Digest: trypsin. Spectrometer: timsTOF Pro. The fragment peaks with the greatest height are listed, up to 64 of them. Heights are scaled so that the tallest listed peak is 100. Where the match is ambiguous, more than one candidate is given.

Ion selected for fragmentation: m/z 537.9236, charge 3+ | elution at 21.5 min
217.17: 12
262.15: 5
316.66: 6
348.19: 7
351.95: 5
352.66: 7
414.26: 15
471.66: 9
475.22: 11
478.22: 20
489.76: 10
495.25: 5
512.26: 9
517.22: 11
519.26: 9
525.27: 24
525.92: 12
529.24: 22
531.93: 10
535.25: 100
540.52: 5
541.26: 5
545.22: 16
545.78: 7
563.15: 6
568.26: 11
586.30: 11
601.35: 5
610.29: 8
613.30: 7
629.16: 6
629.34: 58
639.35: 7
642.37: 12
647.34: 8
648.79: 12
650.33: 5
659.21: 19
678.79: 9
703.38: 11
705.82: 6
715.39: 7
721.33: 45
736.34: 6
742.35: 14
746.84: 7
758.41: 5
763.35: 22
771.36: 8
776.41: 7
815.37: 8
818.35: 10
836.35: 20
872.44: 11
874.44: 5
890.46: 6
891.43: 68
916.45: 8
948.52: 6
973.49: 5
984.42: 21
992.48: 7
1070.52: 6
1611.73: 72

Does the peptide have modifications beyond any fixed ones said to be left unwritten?
None.

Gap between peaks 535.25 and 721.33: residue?
Subtraction gives 186.08, which matches the residue mass of tryptophan (W) (186.08).

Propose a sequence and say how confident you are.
{"KHYTVFDWGTDSR": 0.99}

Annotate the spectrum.
262.15 y2, 348.19 TVF internal, 352.66 y6-NH3²⁺, 478.22 y4, 512.26 b4-H2O, 531.93 precursor-H2O³⁺, 535.25 y5, 601.35 a5, 629.34 b5, 721.33 y6, 758.41 b6-H2O, 776.41 b6, 818.35 y7-H2O, 836.35 y7, 891.43 b7

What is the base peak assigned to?
m/z: 535.25 | Ion: y5 | Description: the last 5 residues (GTDSR), charge 1+

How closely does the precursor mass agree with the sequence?
The mass error is +0.8 ppm, as the calculated m/z is 537.9232.

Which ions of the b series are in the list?
b5, b6 and b7.